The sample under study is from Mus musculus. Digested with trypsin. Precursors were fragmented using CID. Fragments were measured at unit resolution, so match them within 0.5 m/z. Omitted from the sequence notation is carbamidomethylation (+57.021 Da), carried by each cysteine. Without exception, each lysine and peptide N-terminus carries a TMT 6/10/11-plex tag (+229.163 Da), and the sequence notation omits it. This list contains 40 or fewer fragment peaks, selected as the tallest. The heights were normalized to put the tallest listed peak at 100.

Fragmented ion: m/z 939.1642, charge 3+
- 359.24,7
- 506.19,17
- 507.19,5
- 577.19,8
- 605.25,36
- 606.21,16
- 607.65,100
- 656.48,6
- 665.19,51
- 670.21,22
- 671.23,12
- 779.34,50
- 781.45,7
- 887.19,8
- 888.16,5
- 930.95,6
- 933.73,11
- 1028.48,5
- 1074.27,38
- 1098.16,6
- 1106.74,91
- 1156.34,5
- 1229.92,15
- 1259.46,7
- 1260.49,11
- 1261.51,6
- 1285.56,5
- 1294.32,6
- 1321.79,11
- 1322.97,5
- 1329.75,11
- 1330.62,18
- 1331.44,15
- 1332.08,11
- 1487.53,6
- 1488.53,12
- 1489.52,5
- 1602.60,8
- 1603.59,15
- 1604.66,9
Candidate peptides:
  EFVPWQQDLDDSVKPAQQAR (90%)
PTMs: only the fixed ones; Elemental formula: C120[13C]8H197N31[15N]2O38; Precursor mass error: +0.0 ppm; Protein's organism: Mus musculus; Neutral mass: 2814.471 Da; Order taken from the database: P4-D8, L9-D10, S12-K14, P15-Q18, A19-R20
Peak annotations:
- y6, 670.21
- y9 2+, 607.65
- y10 2+, 665.19
- y12 2+, 779.34
- b1, 359.24
- b2, 506.19
- b3, 605.25
- b8, 1259.46
- b10, 1487.53
- b11, 1602.60
- b18 2+, 1285.56
- a3, 577.19
- b2 isotope, 507.19
- b3 isotope, 606.21
- y6 isotope, 671.23